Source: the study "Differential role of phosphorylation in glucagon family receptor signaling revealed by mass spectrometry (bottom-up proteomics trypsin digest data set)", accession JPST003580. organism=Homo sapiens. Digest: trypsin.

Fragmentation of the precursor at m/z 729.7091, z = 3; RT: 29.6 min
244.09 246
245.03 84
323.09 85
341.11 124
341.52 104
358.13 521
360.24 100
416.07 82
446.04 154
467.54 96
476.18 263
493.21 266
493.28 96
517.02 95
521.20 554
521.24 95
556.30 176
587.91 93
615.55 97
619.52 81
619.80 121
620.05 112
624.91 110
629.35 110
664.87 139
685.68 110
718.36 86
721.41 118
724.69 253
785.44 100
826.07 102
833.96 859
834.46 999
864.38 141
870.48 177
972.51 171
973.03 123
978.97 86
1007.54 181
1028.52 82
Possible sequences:
1) DQNYPGAIAIHHPNVAEK(+57.02)R - toss-up, 50%
2) DQNYPGAIAIHHPNVAE(+57.02)KR - long shot, 20%
Observed mass: 2186.105 Da
Explained peaks (top candidate): 360.24 (y(2)) | 870.48 (y(7)) | 1007.54 (y(8)) | 629.35 (y(10)^2) | 664.87 (y(11)^2) | 721.41 (y(12)^2) | 785.44 (y(14)^2) | 833.96 (y(15)^2) | 972.51 (y(17)^2) | 244.09 (b(2)) | 358.13 (b(3)) | 521.20 (b(4)) | 341.11 (b(3)-NH3) | 493.21 (a(4)) | 834.46 (y(15)^2 iso1)